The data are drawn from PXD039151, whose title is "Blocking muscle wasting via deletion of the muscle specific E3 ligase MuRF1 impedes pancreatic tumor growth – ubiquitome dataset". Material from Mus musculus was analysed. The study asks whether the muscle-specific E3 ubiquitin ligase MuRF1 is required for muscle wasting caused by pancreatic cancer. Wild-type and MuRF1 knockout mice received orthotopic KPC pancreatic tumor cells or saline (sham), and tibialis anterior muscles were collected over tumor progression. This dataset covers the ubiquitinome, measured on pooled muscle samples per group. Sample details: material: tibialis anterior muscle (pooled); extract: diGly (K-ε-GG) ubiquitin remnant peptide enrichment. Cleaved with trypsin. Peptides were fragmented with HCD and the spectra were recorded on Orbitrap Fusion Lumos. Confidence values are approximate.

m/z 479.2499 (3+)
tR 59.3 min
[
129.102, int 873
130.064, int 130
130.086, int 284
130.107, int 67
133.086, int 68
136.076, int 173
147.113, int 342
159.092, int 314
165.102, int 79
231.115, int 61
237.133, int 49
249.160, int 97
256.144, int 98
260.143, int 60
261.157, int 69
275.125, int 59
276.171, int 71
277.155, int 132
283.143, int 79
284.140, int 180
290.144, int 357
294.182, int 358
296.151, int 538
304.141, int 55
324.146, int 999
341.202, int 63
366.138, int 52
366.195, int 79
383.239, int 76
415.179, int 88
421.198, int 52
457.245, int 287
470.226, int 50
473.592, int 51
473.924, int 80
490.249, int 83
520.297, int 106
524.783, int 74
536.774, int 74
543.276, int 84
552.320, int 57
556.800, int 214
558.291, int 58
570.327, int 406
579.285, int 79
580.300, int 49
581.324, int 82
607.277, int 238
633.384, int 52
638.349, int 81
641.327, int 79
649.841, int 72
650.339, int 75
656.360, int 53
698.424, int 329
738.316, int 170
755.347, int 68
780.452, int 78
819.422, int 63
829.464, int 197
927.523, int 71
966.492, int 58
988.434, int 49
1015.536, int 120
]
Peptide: HWPWMKLYFK, probability 99%
Elemental formula: C74H98N16O12S; Precursor error: +0.5 ppm; Cleavages seen: 9 of 9
Peak labels: 324.146 is b2; 129.102 is y1-H2O; 296.151 is a2; 570.327 is y4; 294.182 is y2; 147.113 is y1; 698.424 is y5; 159.092 is imm W; 457.245 is y3; 130.086 is y1-NH3; 607.277 is b4; 556.800 is y8(2+); 829.464 is y6; 284.140 is WP internal; 136.076 is imm Y; 738.316 is b5; 277.155 is y2-NH3; 1015.536 is y7; 256.144 is WP-CO internal; 415.179 is PWM internal; 543.276 is PWMK internal; 490.249 is b7(2+); 579.285 is a4; 641.327 is y9-NH3(2+); 650.339 is y9(2+)+i; 649.841 is y9(2+); 276.171 is y2-H2O; 130.107 is y1-H2O+i; 341.202 is y5-NH3(2+); 819.422 is PWMKLY internal; 260.143 is MK internal; 552.320 is y4-H2O; 304.141 is b4(2+); 656.360 is PWMKL internal; 421.198 is b3